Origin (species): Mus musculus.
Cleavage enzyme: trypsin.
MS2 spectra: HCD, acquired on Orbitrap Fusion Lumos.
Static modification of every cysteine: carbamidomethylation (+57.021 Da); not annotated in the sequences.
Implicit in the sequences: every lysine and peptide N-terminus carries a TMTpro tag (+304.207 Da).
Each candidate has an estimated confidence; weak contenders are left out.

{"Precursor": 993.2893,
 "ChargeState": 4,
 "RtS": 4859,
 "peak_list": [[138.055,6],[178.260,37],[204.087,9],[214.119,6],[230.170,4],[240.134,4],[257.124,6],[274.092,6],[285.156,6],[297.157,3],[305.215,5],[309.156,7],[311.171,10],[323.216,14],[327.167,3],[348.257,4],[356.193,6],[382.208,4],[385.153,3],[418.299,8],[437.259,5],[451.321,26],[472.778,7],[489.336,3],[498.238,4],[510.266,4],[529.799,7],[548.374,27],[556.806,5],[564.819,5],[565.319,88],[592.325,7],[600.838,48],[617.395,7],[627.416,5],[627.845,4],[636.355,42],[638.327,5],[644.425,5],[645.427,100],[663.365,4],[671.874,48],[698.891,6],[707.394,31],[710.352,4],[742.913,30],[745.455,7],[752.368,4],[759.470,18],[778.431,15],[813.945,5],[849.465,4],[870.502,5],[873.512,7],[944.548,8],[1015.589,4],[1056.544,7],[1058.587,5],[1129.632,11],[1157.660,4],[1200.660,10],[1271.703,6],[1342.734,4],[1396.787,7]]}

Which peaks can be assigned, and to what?
645.43	y3
548.37	y2
451.32	y1
759.47	y4
323.22	y3++
1129.63	b8
1200.66	b9
311.17	int. PAAA
944.55	b6
418.30	b1
873.51	b5
1396.79	y11
617.40	b3
745.46	b4
309.16	int. NPP
1271.70	b10
214.12	int. AAA
257.12	int. ANA
285.16	int. AAAA
1058.59	b7
627.42	y3-H2O
305.22	intact tag
870.50	y5-NH3
382.21	int. PAAAA
1342.73	b11
510.27	int. PAAAAQ
1015.59	y6
240.13	int. PAA
1157.66	y8
489.34	b2

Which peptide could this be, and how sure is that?
LAQQQANAAAAAAAAAATATSTAATTPAAAAQQNPPK
Estimated probability: 99%
Competing matches: none close

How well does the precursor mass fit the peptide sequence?
Calc. m/z 993.2864, error +2.9 ppm.